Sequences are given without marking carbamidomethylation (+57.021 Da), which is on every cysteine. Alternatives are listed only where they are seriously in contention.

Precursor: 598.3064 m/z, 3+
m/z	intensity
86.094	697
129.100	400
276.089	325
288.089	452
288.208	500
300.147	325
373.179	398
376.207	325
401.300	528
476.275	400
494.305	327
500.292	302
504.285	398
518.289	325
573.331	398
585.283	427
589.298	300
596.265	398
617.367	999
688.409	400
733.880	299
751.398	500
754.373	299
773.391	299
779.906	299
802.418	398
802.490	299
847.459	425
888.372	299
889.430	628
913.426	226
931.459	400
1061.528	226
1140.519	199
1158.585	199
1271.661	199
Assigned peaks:
  288.208 y2 +LR
  688.409 y6
  1061.528 y10
  504.285 b5
  617.367 b6 +I
  86.094 imm. L/I
Call: IGVSFIDDGSNATDLLR
Confidence: 0.90
Mods: none
Formula: C77H125N21O28
Theoretical neutral mass: 1791.9003 Da
Precursor mass error: -1.6 ppm
Share of listed intensity explained: 23%
Bond coverage: 5 of 16
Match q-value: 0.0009
Source protein: RNA-binding protein 45 (RBM45, Q8IUH3)
Residues: 317-333
Species: Homo sapiens
Residues whose order the peaks leave open: I1-F5, D8-N11, A12-L15, L16-R17

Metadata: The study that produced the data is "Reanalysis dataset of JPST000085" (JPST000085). Organism of origin: Homo sapiens. Sample conditions: strain: 585A1 induced pluripotent stem cell line; material: cells. Digestion of the proteins employed trypsin. The mass spectrometer used for acquisition was TripleTOF 5600.